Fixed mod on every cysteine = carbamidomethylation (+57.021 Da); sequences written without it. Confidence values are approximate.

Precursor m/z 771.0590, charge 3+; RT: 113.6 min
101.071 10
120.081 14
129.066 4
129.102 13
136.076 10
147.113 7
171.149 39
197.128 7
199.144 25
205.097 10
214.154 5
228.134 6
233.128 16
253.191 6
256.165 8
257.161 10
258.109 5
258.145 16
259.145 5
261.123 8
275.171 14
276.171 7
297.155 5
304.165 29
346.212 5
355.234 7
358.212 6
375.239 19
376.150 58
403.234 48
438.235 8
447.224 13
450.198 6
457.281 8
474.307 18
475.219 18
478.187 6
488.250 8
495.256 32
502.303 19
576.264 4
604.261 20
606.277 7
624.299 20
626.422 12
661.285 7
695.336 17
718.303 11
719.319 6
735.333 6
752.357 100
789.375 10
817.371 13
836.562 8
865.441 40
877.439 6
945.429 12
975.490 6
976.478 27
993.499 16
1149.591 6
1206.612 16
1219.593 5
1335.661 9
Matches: {"VVFGVPYDVEGGVQIGAEGYQK": "99%"}
Calculated mass: 2310.1532 Da; Error: +0.8 ppm; Explained intensity: 82%; Backbone bonds with an ion: 18 of 21; Organism: Helicobacter cinaedi; Order not shown by the fragments: P6-D8
Ions assigned:
101.071 10 immonium Q
120.081 14 immonium F
129.066 4 internal-GA
129.102 13 y1-H2O
136.076 10 immonium Y
147.113 7 y1
171.149 39 a2
197.128 7 internal-VP
199.144 25 b2
205.097 10 internal-FG
214.154 5 n/a
228.134 6 internal-VQ
233.128 16 internal-PY-CO
253.191 6 n/a
256.165 8 n/a
257.161 10 y2-H2O
258.109 5 internal-GAE
258.145 16 y2-NH3
259.145 5 n/a
261.123 8 internal-PY
275.171 14 y2
276.171 7 n/a
297.155 5 n/a
304.165 29 internal-VFG
346.212 5 b3
355.234 7 n/a
358.212 6 n/a
375.239 19 a4
376.150 58 internal-PYD
403.234 48 b4
438.235 8 y3
447.224 13 n/a
450.198 6 n/a
457.281 8 n/a
474.307 18 a5
475.219 18 internal-VPYD
478.187 6 n/a
488.250 8 y9-H2O²⁺
495.256 32 y4
502.303 19 b5
576.264 4 n/a
604.261 20 internal-PYDVE
606.277 7 n/a
624.299 20 y5
626.422 12 n/a
661.285 7 internal-PYDVEG
695.336 17 y6
718.303 11 n/a
719.319 6 n/a
735.333 6 y7-NH3
752.357 100 y7
789.375 10 n/a
817.371 13 n/a
836.562 8 n/a
865.441 40 y8
877.439 6 b8
945.429 12 n/a
975.490 6 y9-H2O
976.478 27 y9-NH3
993.499 16 y9
1149.591 6 y11
1206.612 16 y12
1219.593 5 b12
1335.661 9 y13

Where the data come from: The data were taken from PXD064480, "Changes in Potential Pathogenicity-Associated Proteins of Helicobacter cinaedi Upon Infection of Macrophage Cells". Sample source (organism): Helicobacter cinaedi CCUG 18818 = ATCC BAA-847. Proteins were digested with trypsin. The instrument in this experiment was Q Exactive HF.